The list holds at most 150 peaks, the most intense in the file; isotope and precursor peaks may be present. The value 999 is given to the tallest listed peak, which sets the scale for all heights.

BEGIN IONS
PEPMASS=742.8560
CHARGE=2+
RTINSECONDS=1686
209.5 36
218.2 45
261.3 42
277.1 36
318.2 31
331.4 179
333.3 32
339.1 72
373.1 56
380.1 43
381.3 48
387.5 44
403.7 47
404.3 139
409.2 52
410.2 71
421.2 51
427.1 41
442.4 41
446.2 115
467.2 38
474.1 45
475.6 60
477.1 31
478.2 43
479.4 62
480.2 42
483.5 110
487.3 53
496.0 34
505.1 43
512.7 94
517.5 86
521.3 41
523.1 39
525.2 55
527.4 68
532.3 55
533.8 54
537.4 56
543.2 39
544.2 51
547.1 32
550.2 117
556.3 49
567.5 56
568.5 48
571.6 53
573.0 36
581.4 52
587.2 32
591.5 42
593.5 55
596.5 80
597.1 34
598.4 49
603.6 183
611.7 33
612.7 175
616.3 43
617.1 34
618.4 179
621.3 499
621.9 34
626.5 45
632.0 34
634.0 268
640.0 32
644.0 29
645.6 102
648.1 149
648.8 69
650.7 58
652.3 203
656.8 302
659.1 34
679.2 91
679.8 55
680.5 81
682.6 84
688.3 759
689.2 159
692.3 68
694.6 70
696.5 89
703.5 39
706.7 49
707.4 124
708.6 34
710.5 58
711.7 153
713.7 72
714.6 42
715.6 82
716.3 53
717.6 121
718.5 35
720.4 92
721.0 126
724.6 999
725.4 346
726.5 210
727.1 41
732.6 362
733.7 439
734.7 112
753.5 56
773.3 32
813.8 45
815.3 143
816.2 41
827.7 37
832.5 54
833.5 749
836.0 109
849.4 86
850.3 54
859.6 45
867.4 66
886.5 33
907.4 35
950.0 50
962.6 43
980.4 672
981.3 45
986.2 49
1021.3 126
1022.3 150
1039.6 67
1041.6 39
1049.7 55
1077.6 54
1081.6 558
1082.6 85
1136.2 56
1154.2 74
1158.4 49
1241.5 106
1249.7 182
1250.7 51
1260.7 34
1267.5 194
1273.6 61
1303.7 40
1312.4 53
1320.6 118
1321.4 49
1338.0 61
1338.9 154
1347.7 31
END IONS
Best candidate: ATAC(cam)TFTNTADLAK
Est. probability: 0.50
Alternatives: ATAC(cam)TFTNTADIAK (0.50)
Neutral mass: 1483.697 Da
Explained peaks (top candidate): 218.2: y_2, 331.4: y_3, 404.3: b_4, 446.2: y_4, 487.3: b_5-H2O, 505.1: b_5, 517.5: y_5, 618.4: y_6, 621.3: y_11++, 652.3: b_6, 656.8: y_12++, 707.4: y_13++, 732.6: y_7, 733.7: prec-H2O++, 753.5: b_7, 833.5: y_8, 849.4: b_8-H2O, 850.3: b_8-H2O M+1, 867.4: b_8, 962.6: y_9-H2O, 980.4: y_9, 981.3: y_9 M+1, 1039.6: b_10, 1081.6: y_10, 1082.6: y_10 M+1, 1241.5: y_11, 1249.7: b_12-H2O, 1267.5: b_12, 1320.6: b_13-H2O, 1338.9: b_13

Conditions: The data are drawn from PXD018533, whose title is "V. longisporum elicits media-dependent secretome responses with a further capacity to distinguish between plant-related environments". The material is from Verticillium longisporum. Experimental condition: strain: Vl43; material: culture supernatant (exoproteome); medium: simulated xylem medium; time: 4 days in test medium after 4 days pre-culture. Digestion: trypsin. The fragmentation method was CID, and the measurements were made on LTQ Orbitrap Velos. The fragment scans are low resolution (about ±0.5 m/z).